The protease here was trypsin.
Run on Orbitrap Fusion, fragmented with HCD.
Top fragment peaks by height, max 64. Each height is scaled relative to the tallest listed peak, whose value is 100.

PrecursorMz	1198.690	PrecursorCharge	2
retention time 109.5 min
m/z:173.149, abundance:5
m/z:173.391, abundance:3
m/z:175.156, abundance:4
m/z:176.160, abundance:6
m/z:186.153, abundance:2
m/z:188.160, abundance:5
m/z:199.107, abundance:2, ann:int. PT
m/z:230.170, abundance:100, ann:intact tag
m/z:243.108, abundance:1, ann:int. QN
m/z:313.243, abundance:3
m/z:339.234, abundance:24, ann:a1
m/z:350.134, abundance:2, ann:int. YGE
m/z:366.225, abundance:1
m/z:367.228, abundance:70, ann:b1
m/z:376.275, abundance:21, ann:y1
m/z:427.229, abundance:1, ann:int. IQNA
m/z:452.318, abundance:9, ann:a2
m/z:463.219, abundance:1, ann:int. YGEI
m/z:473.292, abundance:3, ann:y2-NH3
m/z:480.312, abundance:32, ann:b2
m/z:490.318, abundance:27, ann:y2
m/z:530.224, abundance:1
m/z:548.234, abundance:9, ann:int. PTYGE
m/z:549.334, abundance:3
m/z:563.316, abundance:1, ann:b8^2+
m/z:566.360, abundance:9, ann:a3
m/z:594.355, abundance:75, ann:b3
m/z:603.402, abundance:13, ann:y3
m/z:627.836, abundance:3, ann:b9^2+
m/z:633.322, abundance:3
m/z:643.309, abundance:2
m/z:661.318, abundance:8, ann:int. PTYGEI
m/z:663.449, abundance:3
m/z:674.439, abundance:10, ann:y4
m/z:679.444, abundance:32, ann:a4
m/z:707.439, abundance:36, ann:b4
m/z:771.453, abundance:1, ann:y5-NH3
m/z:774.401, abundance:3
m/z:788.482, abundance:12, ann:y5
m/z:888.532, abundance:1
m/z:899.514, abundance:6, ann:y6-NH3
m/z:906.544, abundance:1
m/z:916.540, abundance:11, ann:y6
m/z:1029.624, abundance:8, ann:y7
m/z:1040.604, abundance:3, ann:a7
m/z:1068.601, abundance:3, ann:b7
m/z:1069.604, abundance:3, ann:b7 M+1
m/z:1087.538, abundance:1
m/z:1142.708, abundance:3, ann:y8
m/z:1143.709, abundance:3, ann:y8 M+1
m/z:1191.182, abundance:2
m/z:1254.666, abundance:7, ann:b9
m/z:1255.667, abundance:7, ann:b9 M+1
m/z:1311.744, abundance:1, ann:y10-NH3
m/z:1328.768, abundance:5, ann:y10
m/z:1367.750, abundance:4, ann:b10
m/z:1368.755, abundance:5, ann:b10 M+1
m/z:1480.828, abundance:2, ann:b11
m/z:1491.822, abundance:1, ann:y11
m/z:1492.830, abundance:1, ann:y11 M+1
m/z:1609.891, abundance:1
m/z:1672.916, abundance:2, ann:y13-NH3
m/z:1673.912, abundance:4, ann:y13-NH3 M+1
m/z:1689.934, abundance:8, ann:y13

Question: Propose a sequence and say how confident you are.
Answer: (+229.16)-HINLPTYGEIIQNAINK(+229.16)
P(correct): 0.99
Other possibilities: none in contention

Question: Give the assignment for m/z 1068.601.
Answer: The signal at m/z 1068.601 is annotated b7: the first 7 residues (HINLPTY), charge 1+.

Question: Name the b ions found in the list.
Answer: b1, b2, b3, b4, b7, b8, b9, b10 and b11.

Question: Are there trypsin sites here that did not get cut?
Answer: Zero missed sites.

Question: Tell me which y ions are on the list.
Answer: y1, y2, y3, y4, y5, y6, y7, y8, y10, y11 and y13.